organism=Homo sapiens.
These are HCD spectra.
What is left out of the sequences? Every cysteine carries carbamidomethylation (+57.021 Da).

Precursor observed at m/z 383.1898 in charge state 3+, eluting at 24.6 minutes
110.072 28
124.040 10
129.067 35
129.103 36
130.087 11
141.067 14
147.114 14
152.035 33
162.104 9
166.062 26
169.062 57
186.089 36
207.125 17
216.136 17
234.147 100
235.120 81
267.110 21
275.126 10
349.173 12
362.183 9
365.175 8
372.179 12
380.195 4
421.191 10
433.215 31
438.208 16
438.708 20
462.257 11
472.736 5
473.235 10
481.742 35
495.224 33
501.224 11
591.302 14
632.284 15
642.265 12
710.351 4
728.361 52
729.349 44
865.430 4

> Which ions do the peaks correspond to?
147.11 [y1], 234.15 [y2], 349.17 [y3], 462.26 [y4], 591.30 [y5], 728.36 [y6], 865.43 [y7], 433.22 [y7^2], 481.74 [y8^2], 186.09 [b2], 501.22 [b9^2], 129.10 [y1-H2O], 130.09 [y1-NH3], 216.14 [y2-H2O], 710.35 [y6-H2O], 472.74 [y8-H2O^2], 169.06 [b2-NH3], 207.13 [int. PH-CO], 235.12 [int. PH], 267.11 [int. HE], 275.13 [int. HH], 362.18 [int. HEL-H2O], 372.18 [int. PHH], 380.20 [int. HEL], 495.22 [int. HELD], 110.07 [imm. H]

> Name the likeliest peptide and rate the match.
GQPHHELDSK
Assignment confidence: 99%
Lower-ranked matches: none in contention